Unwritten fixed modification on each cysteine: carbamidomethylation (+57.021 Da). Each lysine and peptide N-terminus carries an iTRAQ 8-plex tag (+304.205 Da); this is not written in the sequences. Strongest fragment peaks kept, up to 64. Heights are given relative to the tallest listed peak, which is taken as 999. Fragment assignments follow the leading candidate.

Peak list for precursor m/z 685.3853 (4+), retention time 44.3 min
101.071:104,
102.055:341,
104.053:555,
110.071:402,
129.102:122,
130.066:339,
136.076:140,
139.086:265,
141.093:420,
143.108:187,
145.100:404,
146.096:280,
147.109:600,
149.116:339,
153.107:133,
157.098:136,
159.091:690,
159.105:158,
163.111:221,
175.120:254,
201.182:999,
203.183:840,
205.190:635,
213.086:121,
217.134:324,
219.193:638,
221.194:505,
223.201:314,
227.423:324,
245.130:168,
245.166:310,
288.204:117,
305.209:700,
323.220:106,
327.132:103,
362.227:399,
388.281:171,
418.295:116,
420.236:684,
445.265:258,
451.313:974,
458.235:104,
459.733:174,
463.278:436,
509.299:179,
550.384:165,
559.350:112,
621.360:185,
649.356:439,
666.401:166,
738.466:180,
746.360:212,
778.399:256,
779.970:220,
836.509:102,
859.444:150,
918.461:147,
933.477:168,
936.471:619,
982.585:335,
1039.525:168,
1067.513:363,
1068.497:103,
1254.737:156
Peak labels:
y1 +K 451.313
y2 +V 550.384
y4 +ST 738.466
y6 +PF 982.585
y9^2 +GSK 779.970
y10^2 +I 836.509
b1 +G 362.227
b2 +T 463.278
b3 +W 649.356
b4 +E 778.399
b6 +TG 936.471
b7 +M 1067.513
b2-H2O 445.265
b6-H2O 918.461
a3 621.360
E immonium 102.055
M immonium 104.053
W immonium 159.091
cleaved tag 305.209
Shortlist:
- GTWETGMIGSKPFSTVK (confident)
PTMs: only the fixed ones
Formula: C103[13C]21H200N29[15N]3O34S
Monoisotopic mass: 2737.5241 Da
Mass error: -4.4 ppm
Share of listed intensity explained: 37%
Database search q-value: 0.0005
Residues whose order the peaks leave open: T5-G6, G9-K11, P12-F13, S14-T15

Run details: Source organism: Capra hircus. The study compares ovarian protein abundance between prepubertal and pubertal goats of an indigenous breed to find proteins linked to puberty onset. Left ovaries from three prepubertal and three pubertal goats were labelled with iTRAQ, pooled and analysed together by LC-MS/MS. Recorded for this sample: strain: Anhui white goat; material: ovary; itraq mix: prepubertal and pubertal ovaries. The proteins underwent trypsin digestion. These spectra were measured on Q Exactive HF.